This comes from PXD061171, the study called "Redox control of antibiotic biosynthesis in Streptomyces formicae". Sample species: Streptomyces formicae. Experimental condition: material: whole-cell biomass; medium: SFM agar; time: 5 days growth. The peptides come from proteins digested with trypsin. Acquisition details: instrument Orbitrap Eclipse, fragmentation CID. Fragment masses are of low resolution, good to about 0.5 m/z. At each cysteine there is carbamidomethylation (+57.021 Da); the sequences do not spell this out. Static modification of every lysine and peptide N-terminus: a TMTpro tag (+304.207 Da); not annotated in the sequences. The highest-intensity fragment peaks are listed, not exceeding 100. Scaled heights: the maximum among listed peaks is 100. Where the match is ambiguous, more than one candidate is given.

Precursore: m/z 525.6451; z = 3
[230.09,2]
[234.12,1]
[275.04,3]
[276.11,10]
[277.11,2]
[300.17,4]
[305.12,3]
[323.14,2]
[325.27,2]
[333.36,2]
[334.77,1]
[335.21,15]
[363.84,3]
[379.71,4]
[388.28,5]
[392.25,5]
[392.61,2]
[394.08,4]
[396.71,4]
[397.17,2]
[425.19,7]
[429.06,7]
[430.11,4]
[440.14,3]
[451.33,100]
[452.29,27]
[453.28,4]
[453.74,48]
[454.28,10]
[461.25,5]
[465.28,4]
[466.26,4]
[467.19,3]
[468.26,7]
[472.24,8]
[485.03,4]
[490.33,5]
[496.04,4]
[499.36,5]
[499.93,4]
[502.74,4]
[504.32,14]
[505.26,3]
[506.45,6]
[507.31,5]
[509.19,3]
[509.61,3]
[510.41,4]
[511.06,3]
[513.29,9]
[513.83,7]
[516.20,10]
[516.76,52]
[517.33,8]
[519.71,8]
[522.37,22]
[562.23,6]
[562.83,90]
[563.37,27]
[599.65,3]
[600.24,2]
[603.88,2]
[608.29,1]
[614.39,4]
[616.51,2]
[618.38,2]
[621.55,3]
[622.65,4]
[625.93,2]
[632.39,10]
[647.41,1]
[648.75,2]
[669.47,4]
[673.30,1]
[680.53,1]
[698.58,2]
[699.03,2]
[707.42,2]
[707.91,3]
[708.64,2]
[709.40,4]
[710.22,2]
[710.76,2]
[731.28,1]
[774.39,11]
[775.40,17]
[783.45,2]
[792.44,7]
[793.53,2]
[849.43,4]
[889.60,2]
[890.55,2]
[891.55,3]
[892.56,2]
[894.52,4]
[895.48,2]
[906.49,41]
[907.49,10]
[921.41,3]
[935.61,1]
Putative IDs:
  LTICGGFAK (confident, 99%)
Formula: C59[13C]14H121N13[15N]4O18S; Theoretical neutral mass: 1573.9147 Da; Bonds covered: 6 of 8; Protein: Cobalt-precorrin-5B C(1)-methyltransferase (cbiD, A0A291QI01); Location: 262-270; Species: Streptomyces formicae
Ion assignments:
y1	451.33
b8^2	562.83
b6^2	453.74
b6	906.49
y1 13C	452.29
y2	522.37
y3^2	335.21
y2-H2O	504.32
b4-H2O	774.39
b6 13C	907.49
b3	632.39
precursor-H2O^3	519.71
y6^2	472.24
b4	792.44
y5^2	392.25
b5	849.43
b3-H2O	614.39
y3	669.47
y2-H2O 13C	505.26
y5	783.45
b4 13C	793.53